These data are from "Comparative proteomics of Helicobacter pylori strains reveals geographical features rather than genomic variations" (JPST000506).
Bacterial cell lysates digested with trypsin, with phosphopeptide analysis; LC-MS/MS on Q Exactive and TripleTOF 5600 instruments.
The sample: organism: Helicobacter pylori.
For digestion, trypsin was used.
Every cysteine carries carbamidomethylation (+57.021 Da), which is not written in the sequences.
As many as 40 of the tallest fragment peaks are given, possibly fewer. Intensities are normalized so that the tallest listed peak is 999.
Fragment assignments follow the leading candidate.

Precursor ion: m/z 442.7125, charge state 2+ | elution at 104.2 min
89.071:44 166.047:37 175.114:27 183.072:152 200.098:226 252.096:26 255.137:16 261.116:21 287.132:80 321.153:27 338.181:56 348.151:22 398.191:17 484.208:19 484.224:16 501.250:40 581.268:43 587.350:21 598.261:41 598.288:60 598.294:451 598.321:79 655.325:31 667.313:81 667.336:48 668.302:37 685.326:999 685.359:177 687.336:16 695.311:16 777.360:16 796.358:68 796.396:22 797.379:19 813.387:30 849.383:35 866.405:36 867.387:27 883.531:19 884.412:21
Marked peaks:
ion	m/z
y2 +YR	338.181
y3 +Y	501.250
y4 +P	598.294
y5 +S	685.326
y6 +Q	813.387
b3 +AQS	287.132
y2-NH3	321.153
y3-NH3	484.224
y4-NH3	581.268
y5-H2O	667.313
y5-NH3	668.302
y6-NH3	796.358
y6-H2O^2	398.191
Candidate peptides:
1) AQSPYYR (prob. 0.99)
PTMs: none; Molecular formula: C40H57N11O12; Intensity explained: 60%; Backbone bonds with an ion: 5 of 6; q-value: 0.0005